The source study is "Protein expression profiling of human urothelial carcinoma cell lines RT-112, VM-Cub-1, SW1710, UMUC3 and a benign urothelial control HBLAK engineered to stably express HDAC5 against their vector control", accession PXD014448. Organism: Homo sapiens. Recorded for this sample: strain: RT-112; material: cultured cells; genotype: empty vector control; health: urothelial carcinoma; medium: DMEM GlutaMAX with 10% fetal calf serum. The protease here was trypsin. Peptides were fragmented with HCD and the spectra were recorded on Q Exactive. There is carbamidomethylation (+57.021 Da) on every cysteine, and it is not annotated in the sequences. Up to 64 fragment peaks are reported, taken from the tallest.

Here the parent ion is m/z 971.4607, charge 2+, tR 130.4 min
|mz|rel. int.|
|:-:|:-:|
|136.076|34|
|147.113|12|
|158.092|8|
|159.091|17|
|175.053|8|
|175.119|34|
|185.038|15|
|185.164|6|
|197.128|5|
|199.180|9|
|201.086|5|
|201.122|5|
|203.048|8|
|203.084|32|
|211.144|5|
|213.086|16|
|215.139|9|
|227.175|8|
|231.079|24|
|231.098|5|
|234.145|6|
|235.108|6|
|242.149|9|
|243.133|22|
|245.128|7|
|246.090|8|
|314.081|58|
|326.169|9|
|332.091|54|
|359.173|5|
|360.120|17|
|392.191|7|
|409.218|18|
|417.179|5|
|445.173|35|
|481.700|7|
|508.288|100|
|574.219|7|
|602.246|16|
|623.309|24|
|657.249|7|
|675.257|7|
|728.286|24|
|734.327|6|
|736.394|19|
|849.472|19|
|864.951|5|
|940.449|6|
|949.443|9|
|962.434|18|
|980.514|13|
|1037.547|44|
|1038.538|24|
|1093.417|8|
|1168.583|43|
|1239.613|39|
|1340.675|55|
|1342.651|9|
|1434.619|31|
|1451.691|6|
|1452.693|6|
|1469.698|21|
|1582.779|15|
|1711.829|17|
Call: M(ox)T(-h2o)ELETAMGMIIDVFSR
Confidence in the match: good
Also possible: M(ox)TE(-h2o)LETAMGMIIDVFSR - speculative
Mods: oxidation on M1 and dehydration on T2
Chemical formula: C83H136N20O27S3
Theoretical neutral mass: 1940.9046 Da
Precursor mass error: +1.2 ppm
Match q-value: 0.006
Neutral mass: 1940.907 Da
Matched peaks, taking the likeliest candidate:
- y4+, 508.288
- y12+, 1340.675
- y9+, 1037.547
- y10+, 1168.583
- y11+, 1239.613
- y1+, 175.119
- a2+, 203.084
- b13+, 1434.619
- y5+, 623.309
- b2+, 231.079
- EL internal, 243.133
- y13+, 1469.698
- y6+, 736.394
- y7+, 849.472
- y3+, 409.218
- p-H2O++, 962.434
- y15+, 1711.829
- b3+, 360.120
- b5+, 602.246
- T(-h2o)E internal, 213.086
- y14+, 1582.779
- y8+, 980.514
- EL-CO internal, 215.139
- T(-h2o)EL internal, 326.169
- II-CO internal, 199.180
- y1-NH3+, 158.092
- II internal, 227.175
- b10+, 1093.417
- y3-NH3+, 392.191
- y2-NH3+, 245.128
- FS internal, 235.108
- y13-NH3+, 1452.693
- y13-H2O+, 1451.691
- ET internal, 231.098